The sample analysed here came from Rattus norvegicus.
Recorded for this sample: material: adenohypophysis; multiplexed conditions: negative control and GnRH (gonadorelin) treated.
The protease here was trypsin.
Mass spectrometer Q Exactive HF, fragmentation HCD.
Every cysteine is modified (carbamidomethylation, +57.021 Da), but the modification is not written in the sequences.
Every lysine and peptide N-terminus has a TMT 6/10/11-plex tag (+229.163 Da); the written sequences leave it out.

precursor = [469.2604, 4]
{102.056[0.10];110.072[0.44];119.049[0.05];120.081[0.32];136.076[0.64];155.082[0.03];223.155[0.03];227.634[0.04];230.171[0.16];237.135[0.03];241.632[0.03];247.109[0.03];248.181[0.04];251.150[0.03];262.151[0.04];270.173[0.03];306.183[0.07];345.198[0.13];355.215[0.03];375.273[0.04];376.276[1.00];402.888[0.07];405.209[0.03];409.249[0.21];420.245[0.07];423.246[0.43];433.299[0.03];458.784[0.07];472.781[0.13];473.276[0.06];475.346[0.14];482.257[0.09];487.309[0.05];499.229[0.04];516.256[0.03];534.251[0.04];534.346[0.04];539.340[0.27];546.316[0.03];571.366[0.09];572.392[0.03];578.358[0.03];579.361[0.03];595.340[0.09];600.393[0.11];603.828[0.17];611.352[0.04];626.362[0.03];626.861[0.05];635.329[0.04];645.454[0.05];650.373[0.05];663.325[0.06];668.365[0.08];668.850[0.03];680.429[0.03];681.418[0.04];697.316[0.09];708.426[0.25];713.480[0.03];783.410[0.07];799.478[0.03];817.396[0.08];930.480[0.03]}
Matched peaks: {"102.056": "immonium E", "110.072": "immonium H", "120.081": "immonium F", "136.076": "immonium Y", "223.155": "internal HL-CO", "230.171": "intact tag", "237.135": "internal HV", "241.632": "b2++", "251.150": "internal HL", "270.173": "y2++", "345.198": "b1", "376.276": "y1", "402.888": "b8+++", "423.246": "b5++", "472.781": "b6++", "482.257": "b2", "499.229": "internal HVFD", "539.340": "y2", "546.316": "b7++", "595.340": "b3", "603.828": "b8++", "650.373": "y3-H2O", "680.429": "a4", "708.426": "b4", "783.410": "y4", "930.480": "y5"}
Assignment: N(deam)HLLHVFDEYK
Est. probability: 0.99
Elemental formula: C82[13C]8H134N18[15N]2O23 | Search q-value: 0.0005 | Protein: Annexin A4 (Anxa4, P55260) | Location: 203-213 | Organism: Rattus norvegicus | Residues whose order the peaks leave open: none